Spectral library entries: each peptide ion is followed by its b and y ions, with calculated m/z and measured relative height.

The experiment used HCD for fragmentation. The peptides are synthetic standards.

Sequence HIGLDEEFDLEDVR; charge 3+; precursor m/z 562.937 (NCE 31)
175.119 | 150 = y1
251.150 | 200 = b2
274.187 | 710 = y2
308.172 | 40 = b3
316.174 | 60 = y5^2
333.166 | 10 = b6^2
389.214 | 310 = y3
421.256 | 150 = b4
447.222 | 40 = y7^2
518.257 | 750 = y4
536.283 | 360 = b5
631.341 | 650 = y5
665.325 | 510 = b6
746.368 | 870 = y6
794.368 | 1000 = b7
893.436 | 380 = y7
941.436 | 70 = b8
1022.479 | 50 = y8
1056.463 | 350 = b9

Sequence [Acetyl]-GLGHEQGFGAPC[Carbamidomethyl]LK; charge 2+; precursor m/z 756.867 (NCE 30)
147.113 | 280 = y1
213.123 | 100 = b2
260.197 | 220 = y2
270.145 | 50 = b3
407.204 | 440 = b4
420.228 | 110 = y3
463.212 | 50 = b9^2
517.280 | 1000 = y4
536.246 | 390 = b5
588.317 | 80 = y5
622.298 | 220 = y11^2
645.339 | 190 = y6
650.809 | 190 = y12^2
664.305 | 240 = b6
707.351 | 80 = y13^2
721.326 | 180 = b7
792.407 | 150 = y7
849.429 | 340 = y8
868.395 | 130 = b8
925.416 | 290 = b9
977.487 | 180 = y9
996.453 | 500 = b10
1106.530 | 220 = y10
1253.537 | 50 = b12

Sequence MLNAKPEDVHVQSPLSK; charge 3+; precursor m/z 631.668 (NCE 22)
147.113 | 42 = y1
234.145 | 42 = y2
245.132 | 52 = b2
359.175 | 42 = b3
430.212 | 83 = b4
448.253 | 94 = y8^2
497.788 | 1000 = y9^2
531.314 | 31 = y5
555.301 | 31 = y10^2
558.307 | 31 = b5
568.282 | 156 = b10^2
617.816 | 104 = b11^2
659.372 | 83 = y6
668.349 | 250 = y12^2
681.845 | 42 = b12^2
725.361 | 42 = b13^2
732.396 | 62 = y13^2
758.441 | 115 = y7
767.915 | 52 = y14^2
784.402 | 10 = b7
824.936 | 135 = y15^2
873.946 | 21 = b16^2
881.478 | 21 = y16^2
899.429 | 323 = b8
998.498 | 31 = b9

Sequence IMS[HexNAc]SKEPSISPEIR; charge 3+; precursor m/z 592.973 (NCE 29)
175.119 | 50 = y1
245.132 | 100 = b2
257.653 | 20 = y4^2
288.203 | 130 = y2
301.169 | 20 = y5^2
514.298 | 110 = y4
578.322 | 70 = y10^2
601.330 | 170 = y5
621.838 | 60 = y11^2
714.414 | 40 = y6
766.894 | 10 = y12^2
801.446 | 50 = y7
898.499 | 1000 = y8
1027.542 | 280 = y9
1155.637 | 20 = y10
1242.669 | 20 = y11

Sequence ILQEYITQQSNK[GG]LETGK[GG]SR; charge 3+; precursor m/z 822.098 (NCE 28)
175.119 | 150 = y1
227.175 | 400 = b2
262.151 | 200 = y2
355.234 | 300 = b3
484.277 | 200 = b4
561.310 | 240 = y4
647.340 | 250 = b5
662.358 | 650 = y5
674.352 | 200 = y10^2
738.382 | 180 = y11^2
791.401 | 760 = y6
802.411 | 190 = y12^2
852.935 | 1000 = y13^2
904.485 | 430 = y7
909.477 | 640 = y14^2
991.008 | 770 = y15^2
1055.530 | 690 = y16^2
1119.559 | 650 = y17^2
1146.623 | 120 = y8
1176.101 | 140 = y18^2

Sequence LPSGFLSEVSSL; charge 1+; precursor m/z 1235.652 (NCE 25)
211.144 | 20 = b2
502.266 | 180 = b5
534.277 | 10 = y5
615.350 | 320 = b6
621.309 | 30 = y6
702.382 | 120 = b7
734.393 | 70 = y7
831.425 | 410 = b8
881.461 | 20 = y8
930.493 | 1000 = b9
938.483 | 60 = y9
1017.525 | 290 = b10
1025.515 | 50 = y10
1104.557 | 220 = b11
1122.568 | 150 = y11

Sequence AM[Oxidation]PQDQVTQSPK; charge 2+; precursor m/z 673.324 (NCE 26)
219.080 | 130 = b2
244.166 | 20 = y2
331.198 | 20 = y3
560.304 | 30 = y5
564.288 | 1000 = y10^2
637.806 | 20 = y11^2
659.372 | 10 = y6
787.431 | 20 = y7
902.458 | 50 = y8
1127.569 | 320 = y10

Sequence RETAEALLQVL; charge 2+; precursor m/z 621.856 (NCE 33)
132.102 | 60 = y1
231.170 | 150 = y2
329.661 | 70 = b6^2
359.229 | 20 = y3
386.203 | 120 = b7^2
442.745 | 60 = b8^2
556.309 | 20 = b10^2
587.278 | 90 = b5
658.315 | 420 = b6
771.400 | 1000 = b7
884.484 | 440 = b8
1012.542 | 600 = b9
1111.611 | 20 = b10

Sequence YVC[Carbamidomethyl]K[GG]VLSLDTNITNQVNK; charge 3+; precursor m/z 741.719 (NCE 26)
147.113 | 100 = y1
261.156 | 210 = y2
263.139 | 230 = b2
360.224 | 90 = y3
408.732 | 20 = y7^2
423.170 | 90 = b3
465.754 | 20 = y8^2
482.750 | 20 = b7^2
488.283 | 70 = y4
516.278 | 40 = y9^2
596.805 | 30 = b9^2
602.326 | 210 = y5
630.333 | 40 = y11^2
647.329 | 80 = b10^2
665.308 | 80 = b4
673.849 | 20 = y12^2
703.373 | 1000 = y6
760.893 | 50 = b12^2
764.376 | 190 = b5
816.457 | 330 = y7
868.438 | 20 = b14^2
877.460 | 230 = b6
900.994 | 40 = y15^2
930.500 | 310 = y8
932.467 | 50 = b15^2
964.492 | 160 = b7
981.010 | 280 = y16^2
982.001 | 160 = b16^2
1031.548 | 210 = y9
1077.576 | 80 = b8
1146.575 | 260 = y10
1192.603 | 60 = b9
1259.659 | 70 = y11
1346.691 | 100 = y12
1407.694 | 50 = b11
1459.775 | 40 = y13

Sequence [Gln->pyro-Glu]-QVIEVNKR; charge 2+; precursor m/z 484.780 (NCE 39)
175.119 | 370 = y1
211.108 | 80 = b2
258.666 | 20 = y4^2
303.214 | 110 = y2
323.188 | 80 = y5^2
324.192 | 170 = b3
379.730 | 70 = y6^2
417.257 | 340 = y3
453.234 | 40 = b4
516.325 | 680 = y4
645.368 | 1000 = y5
758.452 | 260 = y6

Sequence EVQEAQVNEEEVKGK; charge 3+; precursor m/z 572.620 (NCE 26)
147.113 | 10 = y1
204.134 | 150 = y2
229.118 | 160 = b2
332.229 | 110 = y3
345.195 | 10 = y6^2
357.177 | 50 = b3
409.716 | 30 = y7^2
431.298 | 70 = y4
466.738 | 220 = y8^2
486.219 | 20 = b4
516.272 | 360 = y9^2
557.257 | 30 = b5
560.340 | 80 = y5
580.301 | 350 = y10^2
615.820 | 910 = y11^2
680.341 | 1000 = y12^2
685.315 | 40 = b6
689.383 | 110 = y6
744.370 | 600 = y13^2
784.384 | 10 = b7
793.905 | 20 = y14^2
818.425 | 80 = y7
932.468 | 180 = y8
1031.537 | 100 = y9
1159.595 | 20 = y10
1230.632 | 20 = y11

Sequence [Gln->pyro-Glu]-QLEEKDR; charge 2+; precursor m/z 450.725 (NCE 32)
175.119 | 180 = y1
225.123 | 80 = b2
274.145 | 10 = y4^2
290.146 | 230 = y2
354.166 | 20 = b3
395.209 | 40 = y6^2
418.241 | 1000 = y3
483.209 | 40 = b4
547.283 | 50 = y4
676.326 | 40 = y5
726.330 | 30 = b6
789.410 | 20 = y6